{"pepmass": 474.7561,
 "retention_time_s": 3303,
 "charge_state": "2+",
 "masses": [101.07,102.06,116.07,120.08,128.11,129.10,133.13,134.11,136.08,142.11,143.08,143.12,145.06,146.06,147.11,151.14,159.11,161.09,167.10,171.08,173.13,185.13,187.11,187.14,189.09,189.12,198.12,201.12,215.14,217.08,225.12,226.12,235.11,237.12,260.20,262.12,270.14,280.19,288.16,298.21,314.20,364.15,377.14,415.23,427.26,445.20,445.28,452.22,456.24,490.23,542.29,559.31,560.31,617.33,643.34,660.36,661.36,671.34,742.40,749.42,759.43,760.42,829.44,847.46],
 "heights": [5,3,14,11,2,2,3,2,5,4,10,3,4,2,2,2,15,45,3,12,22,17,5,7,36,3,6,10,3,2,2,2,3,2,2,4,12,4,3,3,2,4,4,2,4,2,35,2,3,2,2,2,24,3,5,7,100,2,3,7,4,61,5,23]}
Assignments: 185.13 y1, 298.21 y2, 445.28 y3, 560.31 y4, 661.36 y5, 760.42 y6, 847.46 y7, 189.09 b2, 288.16 b3, 643.34 y5-18, 829.44 y7-18, 415.23 y7-18^2+, 171.08 b2-18, 270.14 b3-18, 161.09 a2, 159.11 int(SV-28), 173.13 int(VT-28), 187.11 int(SV), 201.12 int(VT), 217.08 int(TD), 364.15 int(TDF), 120.08 imm(F)
Top candidate: TSVTDFLR[Label:13C(6)15N(4)]
Probability: 99%
Alternative assignments: none
Formula: C35[13C]6H67N7[15N]4O14 | Calculated mass: 947.4952 Da | Precursor mass error: +2.6 ppm | Intensity explained: 75% | Backbone bonds with an ion: 7 of 7 | Protein: pre-rRNA 2'-O-ribose RNA methyltransferase FTSJ3 (FTSJ3, Q8IY81) | Location: 252-259 | Organism: Homo sapiens | Neutral mass: 947.498 Da | Stretches of unproven order: none

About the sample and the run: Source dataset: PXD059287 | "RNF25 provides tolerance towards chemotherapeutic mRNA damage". Biological source: Homo sapiens. Proteolysis was carried out with trypsin. Spectra from Q Exactive Plus, fragmentation method HCD.